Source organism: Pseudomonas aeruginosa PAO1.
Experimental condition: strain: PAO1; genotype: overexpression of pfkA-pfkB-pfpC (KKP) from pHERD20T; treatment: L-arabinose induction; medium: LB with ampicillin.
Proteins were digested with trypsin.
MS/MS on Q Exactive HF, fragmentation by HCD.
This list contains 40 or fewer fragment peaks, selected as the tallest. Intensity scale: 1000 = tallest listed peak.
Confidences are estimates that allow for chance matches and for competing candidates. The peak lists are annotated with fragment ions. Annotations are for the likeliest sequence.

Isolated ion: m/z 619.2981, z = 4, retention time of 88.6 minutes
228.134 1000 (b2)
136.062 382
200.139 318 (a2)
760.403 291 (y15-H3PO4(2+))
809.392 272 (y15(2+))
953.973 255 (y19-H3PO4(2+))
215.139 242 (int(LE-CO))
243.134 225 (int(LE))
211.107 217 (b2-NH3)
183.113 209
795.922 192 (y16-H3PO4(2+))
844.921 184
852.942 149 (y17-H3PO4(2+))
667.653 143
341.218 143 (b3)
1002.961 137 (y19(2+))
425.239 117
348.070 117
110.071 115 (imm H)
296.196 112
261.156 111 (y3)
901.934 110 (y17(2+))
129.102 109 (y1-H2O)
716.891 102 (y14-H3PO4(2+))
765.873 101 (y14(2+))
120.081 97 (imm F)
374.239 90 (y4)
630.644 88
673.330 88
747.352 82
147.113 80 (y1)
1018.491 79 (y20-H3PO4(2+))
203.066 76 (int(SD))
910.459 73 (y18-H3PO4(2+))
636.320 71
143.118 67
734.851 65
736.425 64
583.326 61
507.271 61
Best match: LNLESDNASGDLHAVFS[Phospho]HLLGGK
Confidence: 0.90
Alternatives: LNLESDNAS[Phospho]GDLHAVFSHLLGGK, probability 0.05
The peaks do not settle the modification site.
Modified residues: phosphorylation on S17; Calculated monoisotopic mass: 2473.1639 Da; Mass error: -0.2 ppm; Backbone bonds with an ion: 9 of 22; From protein: Probable transcriptional regulator (PA1520, Q9I3J3); Protein's organism: Pseudomonas aeruginosa; Measured neutral mass: 2473.163 Da